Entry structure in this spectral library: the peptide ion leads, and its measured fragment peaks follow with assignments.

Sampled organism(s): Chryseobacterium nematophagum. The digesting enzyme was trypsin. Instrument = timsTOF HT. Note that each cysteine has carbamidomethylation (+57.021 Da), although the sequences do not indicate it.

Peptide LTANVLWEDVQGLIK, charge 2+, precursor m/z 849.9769
386.203 -- 14 TANV internal
398.240 -- 8 ANVL internal
400.219 -- 13 b4
430.303 -- 9 y4
454.263 -- 7
464.248 -- 6
471.290 -- 25 a5
481.278 -- 9 b5-H2O
482.263 -- 16 b5-NH3
499.286 -- 49 b5
558.357 -- 7
558.362 -- 8 y5
577.335 -- 7
584.373 -- 8 a6
594.363 -- 12 b6-H2O
595.346 -- 20 b6-NH3
612.370 -- 27 b6
657.432 -- 10 y6
684.336 -- 7
706.351 -- 17
706.365 -- 6
772.458 -- 26 y7
780.419 -- 8
798.452 -- 12 b7
901.499 -- 54 y8
925.482 -- 9
934.462 -- 13
1008.523 -- 13
1087.577 -- 100 y9
1139.609 -- 7
1200.663 -- 71 y10
1210.647 -- 8
1241.578 -- 11
1299.721 -- 12 y11
1342.627 -- 13
1413.769 -- 6 y12
1483.806 -- 6
1681.921 -- 28
1698.945 -- 48 precursor
1699.901 -- 10
Confidence: almost certain

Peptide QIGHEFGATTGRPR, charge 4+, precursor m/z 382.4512
272.172 -- 20 y2
324.128 -- 13 GHE internal
390.225 -- 24
398.541 -- 12
418.222 -- 18 b4-H2O
419.207 -- 33 b12 3+
430.241 -- 12
468.271 -- 65 y4-NH3
481.765 -- 45 y9 2+
485.297 -- 13 y4
520.250 -- 29
544.286 -- 13
544.325 -- 18
548.250 -- 32 b5-NH3
551.279 -- 11
569.315 -- 89 y5-NH3
586.339 -- 15 y5
586.346 -- 17
626.339 -- 16
645.365 -- 12
670.364 -- 44 y6-NH3
671.377 -- 18
687.388 -- 47 y6
695.321 -- 14 b6-NH3
741.397 -- 12 y7-NH3
741.412 -- 11
751.334 -- 26
754.405 -- 13
758.424 -- 29 y7
773.419 -- 11
780.402 -- 12
780.412 -- 41
798.420 -- 33 y8-NH3
798.428 -- 22
806.414 -- 18
815.452 -- 100 y8
815.456 -- 19
962.514 -- 44 y9
1073.554 -- 46 y10-H2O
1091.562 -- 70 y10
Confidence: almost certain